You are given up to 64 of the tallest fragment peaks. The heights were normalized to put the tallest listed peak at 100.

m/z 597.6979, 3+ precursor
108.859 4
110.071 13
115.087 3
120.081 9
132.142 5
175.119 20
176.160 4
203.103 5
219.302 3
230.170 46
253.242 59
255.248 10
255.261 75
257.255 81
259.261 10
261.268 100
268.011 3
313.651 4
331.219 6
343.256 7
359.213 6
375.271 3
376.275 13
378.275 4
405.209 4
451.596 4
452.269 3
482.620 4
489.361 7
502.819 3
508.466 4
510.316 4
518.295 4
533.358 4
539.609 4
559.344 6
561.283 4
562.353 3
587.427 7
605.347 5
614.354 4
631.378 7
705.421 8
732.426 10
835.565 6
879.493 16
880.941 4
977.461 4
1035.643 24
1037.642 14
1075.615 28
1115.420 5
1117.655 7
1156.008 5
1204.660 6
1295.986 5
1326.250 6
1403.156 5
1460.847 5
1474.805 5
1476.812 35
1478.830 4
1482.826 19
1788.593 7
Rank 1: [+229.1629]-K[+229.1629]EPVFTLITER (confidence 90%)
Modified residues: a TMT 6/10/11-plex tag on the N-terminus and a TMT 6/10/11-plex tag on K1; Formula: C77[13C]8H141N17[15N]2O22; Calculated mass: 1790.0708 Da; Explained intensity: 21%; Cleavages seen: 8 of 10; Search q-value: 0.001
Peak annotations:
120.081 immonium F
175.119 y1+
230.170 cleaved tag
359.213 y9+++
405.209 y3+
518.295 y4+
587.427 b1+
614.354 y5-NH3+
631.378 y5+
732.426 y6+
879.493 y7+
1075.615 y9+
1204.660 y10+

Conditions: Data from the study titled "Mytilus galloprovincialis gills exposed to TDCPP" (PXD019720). This one is from Mytilus galloprovincialis. Mediterranean mussels were exposed for 7 and 28 days to seawater (control), an acetone solvent control, or 10 µg/L of the flame retardant TDCPP, and their gill proteomes were compared. Gill protein pools from the six treatments were labelled with TMT 6-plex, with one pool per treatment in each of three multiplexed experiments. Each experiment was split into eight high-pH reversed-phase fractions. Recorded for this sample: run type: fraction series; material: gills; mixed conditions: control, solvent control (acetone) and TDCPP 10 µg/L at 7 and 28 days; extract: high pH reversed-phase peptide fraction; fraction: fraction 6. The sample was digested using trypsin. The measurements were made on LTQ Orbitrap Elite.